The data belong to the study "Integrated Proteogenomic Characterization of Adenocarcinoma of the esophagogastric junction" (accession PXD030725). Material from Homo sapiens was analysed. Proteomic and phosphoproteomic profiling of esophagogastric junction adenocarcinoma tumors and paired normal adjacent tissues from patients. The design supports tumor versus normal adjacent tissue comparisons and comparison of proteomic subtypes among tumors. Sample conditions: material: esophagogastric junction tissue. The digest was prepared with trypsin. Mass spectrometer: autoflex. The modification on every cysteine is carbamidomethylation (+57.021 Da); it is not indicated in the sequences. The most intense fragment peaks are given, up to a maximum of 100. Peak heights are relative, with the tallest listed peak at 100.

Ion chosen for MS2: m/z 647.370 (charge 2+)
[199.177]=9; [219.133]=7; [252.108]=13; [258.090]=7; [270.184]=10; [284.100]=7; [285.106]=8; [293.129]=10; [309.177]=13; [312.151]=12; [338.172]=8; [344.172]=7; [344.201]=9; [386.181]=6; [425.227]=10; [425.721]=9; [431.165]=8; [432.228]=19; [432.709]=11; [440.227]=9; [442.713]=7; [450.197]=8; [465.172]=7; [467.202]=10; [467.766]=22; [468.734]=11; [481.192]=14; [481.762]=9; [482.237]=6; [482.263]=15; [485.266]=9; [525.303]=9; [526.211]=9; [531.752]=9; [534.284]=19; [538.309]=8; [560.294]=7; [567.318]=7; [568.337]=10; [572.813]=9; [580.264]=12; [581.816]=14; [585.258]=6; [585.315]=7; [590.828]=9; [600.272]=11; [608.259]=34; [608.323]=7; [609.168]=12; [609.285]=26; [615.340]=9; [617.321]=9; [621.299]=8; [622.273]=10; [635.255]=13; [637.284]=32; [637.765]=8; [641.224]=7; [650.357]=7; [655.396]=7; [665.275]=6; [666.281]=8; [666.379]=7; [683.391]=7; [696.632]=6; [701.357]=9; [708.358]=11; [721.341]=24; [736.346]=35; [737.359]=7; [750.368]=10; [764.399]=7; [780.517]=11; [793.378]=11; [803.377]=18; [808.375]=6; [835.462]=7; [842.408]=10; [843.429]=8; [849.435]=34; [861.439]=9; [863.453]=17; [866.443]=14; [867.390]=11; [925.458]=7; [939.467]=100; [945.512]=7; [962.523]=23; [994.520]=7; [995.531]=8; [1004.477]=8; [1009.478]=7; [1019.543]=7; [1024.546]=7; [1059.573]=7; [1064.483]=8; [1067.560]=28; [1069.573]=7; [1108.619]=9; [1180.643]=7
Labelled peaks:
- y2 +SL, 219.133
- y5 +HVL, 568.337
- y7 +CN, 842.408
- y8 +P, 939.467
- y9 +K, 1067.560
- y9 2+, 534.284
- y10 +I, 1180.643
- y10 2+, 590.828
- b7, 863.453
- b7 2+, 432.228
- b8 +V, 962.523
- b8 2+, 481.762
- b9 2+ +L, 538.309
- b10 2+ +S, 581.816
- b10-H2O 2+, 572.813
- a2, 199.177
- int KPC, 386.181
- int PCNHV, 608.259
- int PCNHVL, 721.341
First choice: IIKPCNHVLSL
How sure: 0.99
Monoisotopic mass: 1292.7275 Da
Bonds covered: 9 of 10
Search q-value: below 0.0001
Observed mass: 1292.725 Da
Specificity: one end was not made by the enzyme
Order taken from the database: C5-N6